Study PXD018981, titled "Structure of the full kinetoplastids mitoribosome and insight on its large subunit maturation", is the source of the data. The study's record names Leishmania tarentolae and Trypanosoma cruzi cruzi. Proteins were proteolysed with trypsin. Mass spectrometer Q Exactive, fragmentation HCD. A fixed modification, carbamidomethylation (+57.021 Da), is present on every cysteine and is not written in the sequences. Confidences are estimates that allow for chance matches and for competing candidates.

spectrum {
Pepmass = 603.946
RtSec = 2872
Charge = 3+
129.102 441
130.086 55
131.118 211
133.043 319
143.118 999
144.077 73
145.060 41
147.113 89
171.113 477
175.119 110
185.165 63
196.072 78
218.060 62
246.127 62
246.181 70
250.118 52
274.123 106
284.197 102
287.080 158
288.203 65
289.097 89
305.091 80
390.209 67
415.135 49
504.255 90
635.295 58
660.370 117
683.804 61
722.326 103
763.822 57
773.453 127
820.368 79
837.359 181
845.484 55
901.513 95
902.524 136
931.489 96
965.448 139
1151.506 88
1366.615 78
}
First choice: AVLCSGAGEKDSMNSAGR - confident
Mods: only the fixed ones | Chemical formula: C70H120N24O28S2 | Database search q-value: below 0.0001
Annotation: 143.12 [a2] | 171.11 [b2] | 133.04 [immonium C(cam)] | 837.36 [y8] | 965.45 [y9] | 175.12 [y1] | 274.12 [int LC] | 722.33 [y7] | 284.20 [b3] | 504.26 [y5] | 1151.51 [y11] | 820.37 [y16^2] | 1366.62 [y14] | 390.21 [y4] | 246.13 [int LC-28] | 683.80 [y14^2] | 635.30 [y6] | 763.82 [y15^2]
Probably mixed in: GSCGALNSNVVK [z=2] - 145.06 [b2] | 147.11 [y1] | 246.18 [y2] | 305.09 [b3] | 660.37 [y6] | 773.45 [y7] | 901.51 [y9]